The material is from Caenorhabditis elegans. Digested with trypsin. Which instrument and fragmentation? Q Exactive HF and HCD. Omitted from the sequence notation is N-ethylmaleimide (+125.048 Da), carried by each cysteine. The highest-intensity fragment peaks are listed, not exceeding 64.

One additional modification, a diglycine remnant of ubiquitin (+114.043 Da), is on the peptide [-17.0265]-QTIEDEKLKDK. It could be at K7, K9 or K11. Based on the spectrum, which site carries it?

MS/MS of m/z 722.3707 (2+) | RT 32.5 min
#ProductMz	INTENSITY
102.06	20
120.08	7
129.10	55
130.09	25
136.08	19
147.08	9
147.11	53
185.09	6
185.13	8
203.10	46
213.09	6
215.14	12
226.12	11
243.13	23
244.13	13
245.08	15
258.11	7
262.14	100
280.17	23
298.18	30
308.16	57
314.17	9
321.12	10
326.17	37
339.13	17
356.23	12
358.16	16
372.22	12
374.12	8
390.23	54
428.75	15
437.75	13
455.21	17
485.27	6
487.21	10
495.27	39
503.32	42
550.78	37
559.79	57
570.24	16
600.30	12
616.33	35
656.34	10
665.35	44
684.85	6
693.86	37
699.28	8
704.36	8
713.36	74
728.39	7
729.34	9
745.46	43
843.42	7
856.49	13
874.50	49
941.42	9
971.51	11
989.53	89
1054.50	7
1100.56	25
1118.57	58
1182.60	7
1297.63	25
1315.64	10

K7, not K9, is consistent with y(3) at 390.23, y(4) at 503.32 and b(7) at 941.42. Compatible with y(1) at 147.11, y(2) at 262.14 and y(3) at 390.23: K7. Not compatible: K11. The modification is on K7: [-17.0265]-QTIEDEK[+114.0429]LKDK.

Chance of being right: 0.99
Fragment assignments: 147.11 is y(1), 262.14 is y(2), 390.23 is y(3), 503.32 is y(4), 745.46 is y(5), 874.50 is y(6), 437.75 is y(6)++, 989.53 is y(7), 495.27 is y(7)++, 1118.57 is y(8), 559.79 is y(8)++, 616.33 is y(9)++, 213.09 is b(2), 326.17 is b(3), 455.21 is b(4), 570.24 is b(5), 699.28 is b(6), 941.42 is b(7), 1054.50 is b(8), 1182.60 is b(9), 1297.63 is b(10), 129.10 is y(1)-H2O, 130.09 is y(1)-NH3, 244.13 is y(2)-H2O, 372.22 is y(3)-H2O, 856.49 is y(6)-H2O, 428.75 is y(6)-H2O++, 971.51 is y(7)-H2O, 1100.56 is y(8)-H2O, 550.78 is y(8)-H2O++, 308.16 is b(3)-H2O, 185.09 is a(2), 298.18 is a(3), 713.36 is precursor-H2O++, 215.14 is internal TI, 243.13 is internal IE, 245.08 is internal ED, 356.23 is internal K[+114.0429]L, 358.16 is internal IED, 374.12 is internal EDE, 485.27 is internal EK[+114.0429]L, 487.21 is internal DEK[+114.0429], 600.30 is internal DEK[+114.0429]L, 102.06 is imm. E